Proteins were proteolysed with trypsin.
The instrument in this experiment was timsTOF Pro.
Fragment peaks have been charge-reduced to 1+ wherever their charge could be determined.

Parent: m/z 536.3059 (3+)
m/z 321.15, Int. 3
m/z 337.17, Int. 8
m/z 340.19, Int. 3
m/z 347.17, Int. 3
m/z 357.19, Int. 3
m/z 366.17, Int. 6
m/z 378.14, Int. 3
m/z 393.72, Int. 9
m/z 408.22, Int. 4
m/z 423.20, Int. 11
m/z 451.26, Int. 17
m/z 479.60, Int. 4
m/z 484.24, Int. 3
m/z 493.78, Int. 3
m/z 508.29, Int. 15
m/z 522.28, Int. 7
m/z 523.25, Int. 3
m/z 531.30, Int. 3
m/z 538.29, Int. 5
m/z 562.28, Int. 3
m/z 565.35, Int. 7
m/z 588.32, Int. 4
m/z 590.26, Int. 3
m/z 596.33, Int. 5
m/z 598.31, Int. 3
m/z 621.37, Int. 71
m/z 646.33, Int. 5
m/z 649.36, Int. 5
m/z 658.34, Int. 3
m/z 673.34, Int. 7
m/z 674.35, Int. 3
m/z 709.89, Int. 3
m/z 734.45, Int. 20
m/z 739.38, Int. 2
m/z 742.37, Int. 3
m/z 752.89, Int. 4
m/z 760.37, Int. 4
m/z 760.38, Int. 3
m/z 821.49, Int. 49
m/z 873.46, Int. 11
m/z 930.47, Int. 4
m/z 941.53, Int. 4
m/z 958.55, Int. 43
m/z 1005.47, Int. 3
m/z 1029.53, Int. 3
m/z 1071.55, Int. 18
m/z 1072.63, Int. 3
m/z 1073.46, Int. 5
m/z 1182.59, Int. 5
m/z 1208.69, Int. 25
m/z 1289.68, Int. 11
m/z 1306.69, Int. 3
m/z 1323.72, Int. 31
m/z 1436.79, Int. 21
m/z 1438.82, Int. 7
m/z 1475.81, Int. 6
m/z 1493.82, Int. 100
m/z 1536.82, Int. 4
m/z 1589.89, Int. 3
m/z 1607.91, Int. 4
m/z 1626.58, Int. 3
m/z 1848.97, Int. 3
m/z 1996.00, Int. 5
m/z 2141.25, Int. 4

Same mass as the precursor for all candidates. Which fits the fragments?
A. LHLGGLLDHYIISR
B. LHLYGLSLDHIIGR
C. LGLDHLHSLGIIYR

Candidate C: LGLDHLHSLGIIYR.

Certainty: almost certain, 99%
Interpreted peaks: 321.15 y2-NH3; 366.17 int(LDH); 393.72 b7++; 423.20 int(GLDH); 451.26 y3; 479.60 y12+++; 493.78 b9++; 522.28 b10++; 596.33 y10-NH3++; 621.37 y5; 649.36 b6; 709.89 y12-H2O++; 734.45 y6; 821.49 y7; 873.46 b8; 958.55 y8; 1208.69 y10; 1306.69 y11-NH3; 1323.72 y11; 1436.79 y12; 1475.81 y13-H2O; 1493.82 y13